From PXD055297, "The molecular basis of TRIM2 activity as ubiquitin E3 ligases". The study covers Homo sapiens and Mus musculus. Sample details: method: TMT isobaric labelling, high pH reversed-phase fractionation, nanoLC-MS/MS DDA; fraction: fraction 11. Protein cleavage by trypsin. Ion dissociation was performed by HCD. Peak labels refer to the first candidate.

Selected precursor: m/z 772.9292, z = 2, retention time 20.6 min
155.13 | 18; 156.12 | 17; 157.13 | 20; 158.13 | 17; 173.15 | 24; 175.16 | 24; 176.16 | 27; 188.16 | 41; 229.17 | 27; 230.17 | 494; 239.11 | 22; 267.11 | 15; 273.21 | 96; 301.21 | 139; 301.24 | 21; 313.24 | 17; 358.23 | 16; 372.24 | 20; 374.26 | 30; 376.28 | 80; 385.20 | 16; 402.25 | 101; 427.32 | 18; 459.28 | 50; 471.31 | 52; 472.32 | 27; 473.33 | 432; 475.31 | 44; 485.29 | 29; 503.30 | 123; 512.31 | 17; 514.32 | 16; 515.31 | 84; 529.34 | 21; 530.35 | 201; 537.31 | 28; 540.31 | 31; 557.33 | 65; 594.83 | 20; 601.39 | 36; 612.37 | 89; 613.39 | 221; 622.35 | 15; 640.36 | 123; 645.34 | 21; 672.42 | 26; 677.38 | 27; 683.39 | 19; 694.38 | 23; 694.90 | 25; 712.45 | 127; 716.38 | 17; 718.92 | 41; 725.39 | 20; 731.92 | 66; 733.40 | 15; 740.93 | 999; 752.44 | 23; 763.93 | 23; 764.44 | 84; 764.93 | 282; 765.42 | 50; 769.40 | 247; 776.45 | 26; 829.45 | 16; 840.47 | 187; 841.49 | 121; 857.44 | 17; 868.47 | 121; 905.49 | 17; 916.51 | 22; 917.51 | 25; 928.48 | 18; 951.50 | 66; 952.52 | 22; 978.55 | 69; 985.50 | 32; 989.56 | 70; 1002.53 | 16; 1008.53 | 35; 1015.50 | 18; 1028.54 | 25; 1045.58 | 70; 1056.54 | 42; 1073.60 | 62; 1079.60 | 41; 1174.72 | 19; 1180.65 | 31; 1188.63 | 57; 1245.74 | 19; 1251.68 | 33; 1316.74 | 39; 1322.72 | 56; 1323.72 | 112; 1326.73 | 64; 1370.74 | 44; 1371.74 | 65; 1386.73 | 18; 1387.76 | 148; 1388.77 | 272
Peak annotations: 740.93 (p-CH4SO++); 230.17 (intact tag); 473.33 (y2); 769.40 (b5); 613.39 (y4-CH4SO); 530.35 (y3); 840.47 (a6); 301.21 (b1); 712.45 (y5-CH4SO); 503.30 (b3); 640.36 (b4); 868.47 (b6); 402.25 (b2); 273.21 (a1); 612.37 (a4); 376.28 (y1); 978.55 (y7-CH4SO); 951.50 (b7-CH4SO); 475.31 (a3); 1079.60 (y8-CH4SO); 1008.53 (b8-CH4SO); 1180.65 (y9-CH4SO); 374.26 (a2); 485.29 (b3-H2O); 677.38 (y4); 776.45 (y5); 763.93 (p-H2O++); 1015.50 (b7); 905.49 (y6); 385.20 (b5++); 622.35 (b4-H2O)
Suggested sequence: (tmt)-ATTHEVM(ox)GPK(tmt) (0.99)
Mods: a TMT 6/10/11-plex tag on the N-terminus, oxidation on M7 and a TMT 6/10/11-plex tag on K10
Theoretical neutral mass: 1543.8434 Da
Precursor mass error: +0.3 ppm
Intensity explained: 59%
Cleavages seen: 9 of 9
Neutral mass: 1543.844 Da
Stretches of unproven order: none
Probably mixed in: (tmt)-GNRPGYAGAPK(tmt), 2+, precursor 773.45. Ions: 557.33 (b3); 601.39 (y4); 672.42 (y5); 989.56 (y8); 1002.53 (b8)